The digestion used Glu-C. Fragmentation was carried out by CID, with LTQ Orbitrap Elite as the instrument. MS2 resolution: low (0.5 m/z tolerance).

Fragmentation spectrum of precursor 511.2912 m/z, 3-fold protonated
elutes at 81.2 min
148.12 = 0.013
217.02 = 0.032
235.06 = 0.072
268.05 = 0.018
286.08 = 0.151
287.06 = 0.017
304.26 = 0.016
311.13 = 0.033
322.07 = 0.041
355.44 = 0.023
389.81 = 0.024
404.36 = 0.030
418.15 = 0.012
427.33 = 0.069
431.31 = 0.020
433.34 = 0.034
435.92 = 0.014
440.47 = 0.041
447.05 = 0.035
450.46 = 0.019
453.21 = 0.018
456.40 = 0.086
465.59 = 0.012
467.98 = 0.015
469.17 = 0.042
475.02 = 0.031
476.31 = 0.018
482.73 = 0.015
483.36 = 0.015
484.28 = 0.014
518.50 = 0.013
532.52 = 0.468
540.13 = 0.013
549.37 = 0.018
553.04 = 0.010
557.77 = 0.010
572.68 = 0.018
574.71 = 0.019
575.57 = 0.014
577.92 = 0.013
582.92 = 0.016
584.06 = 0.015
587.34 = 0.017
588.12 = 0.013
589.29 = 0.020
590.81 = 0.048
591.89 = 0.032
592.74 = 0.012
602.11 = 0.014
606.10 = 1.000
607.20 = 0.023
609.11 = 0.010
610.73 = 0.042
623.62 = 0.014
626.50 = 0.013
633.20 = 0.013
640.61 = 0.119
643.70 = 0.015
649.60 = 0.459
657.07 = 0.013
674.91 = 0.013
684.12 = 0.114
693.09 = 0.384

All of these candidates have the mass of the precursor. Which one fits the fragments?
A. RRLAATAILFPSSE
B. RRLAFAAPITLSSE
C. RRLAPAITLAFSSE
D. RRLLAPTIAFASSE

C - RRLAPAITLAFSSE. Count the b and y ions that match: 9 for A, 7 for B, 11 for C and 9 for D.

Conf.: 0.99
Marked peaks: 235.06 = y2; 322.07 = y3; 469.17 = y4; 389.81 = b7(2+); 440.47 = b8(2+); 532.52 = b10(2+); 606.10 = b11(2+); 649.60 = b12(2+); 693.09 = b13(2+); 217.02 = y2-H2O; 640.61 = b12-H2O(2+); 684.12 = b13-H2O(2+); 456.40 = b13-H2O(3+)